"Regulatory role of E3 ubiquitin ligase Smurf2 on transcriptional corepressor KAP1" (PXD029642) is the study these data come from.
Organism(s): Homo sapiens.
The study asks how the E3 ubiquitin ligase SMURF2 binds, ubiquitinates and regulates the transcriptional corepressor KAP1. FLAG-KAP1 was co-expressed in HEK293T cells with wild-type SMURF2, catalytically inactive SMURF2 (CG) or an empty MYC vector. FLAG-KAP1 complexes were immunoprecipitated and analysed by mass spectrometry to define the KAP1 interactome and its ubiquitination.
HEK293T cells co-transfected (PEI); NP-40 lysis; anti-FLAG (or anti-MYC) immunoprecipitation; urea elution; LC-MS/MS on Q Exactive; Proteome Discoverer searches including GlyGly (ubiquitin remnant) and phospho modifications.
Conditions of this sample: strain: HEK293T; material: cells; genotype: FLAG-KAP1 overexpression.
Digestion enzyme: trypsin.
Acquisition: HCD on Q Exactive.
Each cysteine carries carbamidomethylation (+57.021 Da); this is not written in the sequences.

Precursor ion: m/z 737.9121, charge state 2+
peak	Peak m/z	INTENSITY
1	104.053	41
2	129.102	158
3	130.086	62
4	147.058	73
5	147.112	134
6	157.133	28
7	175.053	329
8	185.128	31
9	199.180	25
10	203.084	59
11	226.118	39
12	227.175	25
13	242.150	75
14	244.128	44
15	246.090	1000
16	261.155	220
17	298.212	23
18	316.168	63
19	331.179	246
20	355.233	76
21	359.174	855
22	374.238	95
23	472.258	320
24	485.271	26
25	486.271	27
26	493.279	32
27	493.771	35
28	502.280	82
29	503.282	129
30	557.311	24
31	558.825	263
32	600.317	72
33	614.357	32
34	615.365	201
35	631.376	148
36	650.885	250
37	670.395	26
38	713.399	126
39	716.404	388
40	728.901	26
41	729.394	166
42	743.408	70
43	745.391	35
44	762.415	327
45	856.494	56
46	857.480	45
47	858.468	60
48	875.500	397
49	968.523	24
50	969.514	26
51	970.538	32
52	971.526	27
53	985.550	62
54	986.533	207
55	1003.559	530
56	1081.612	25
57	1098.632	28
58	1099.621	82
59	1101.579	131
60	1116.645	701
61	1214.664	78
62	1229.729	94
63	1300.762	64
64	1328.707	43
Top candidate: [Carbamyl]-MAILQIMKELNK [90%]
Molecular formula: C64H115N17O18S2 | Calculated mass: 1473.8047 Da | Precursor error: +3.3 ppm | Bond coverage: 11 of 11 | Protein match: Transcription intermediary factor 1-beta (TRIM28, Q13263) | Protein positions: 297-308
Fragment assignments: 246.090 -> b2, 359.174 -> b3, 1116.645 -> y9, 1003.559 -> y8, 875.500 -> y7, 175.053 -> b1, 762.415 -> y6, 472.258 -> b4, 558.825 -> y9^2, 650.885 -> y11^2, 331.179 -> a3, 261.155 -> y2, 986.533 -> y8-NH3, 615.365 -> y10^2, 729.394 -> prec-NH3^2, 129.102 -> y1-H2O, 631.376 -> y5, 147.112 -> y1, 1101.579 -> b9, 503.282 -> y4, 713.399 -> b6, 374.238 -> y3, 1229.729 -> y10, 502.280 -> y8^2, 1099.621 -> y9-NH3, 1214.664 -> b10, 355.233 -> internal ILQ, 242.150 -> internal LQ, 147.058 -> a1, 600.317 -> b5, 1300.762 -> y11, 130.086 -> y1-NH3, 985.550 -> y8-H2O, 858.468 -> y7-NH3, 244.128 -> y2-NH3, 1328.707 -> b11, 104.053 -> M immonium, 493.771 -> y8-NH3^2, 745.391 -> y6-NH3, 493.279 -> y8-H2O^2, 185.128 -> internal AI, 157.133 -> internal AI-CO, 1098.632 -> y9-H2O, 486.271 -> internal LQIM, 728.901 -> prec-H2O^2, 485.271 -> y4-H2O, 199.180 -> internal IL-CO, 227.175 -> internal IL, 298.212 -> internal AIL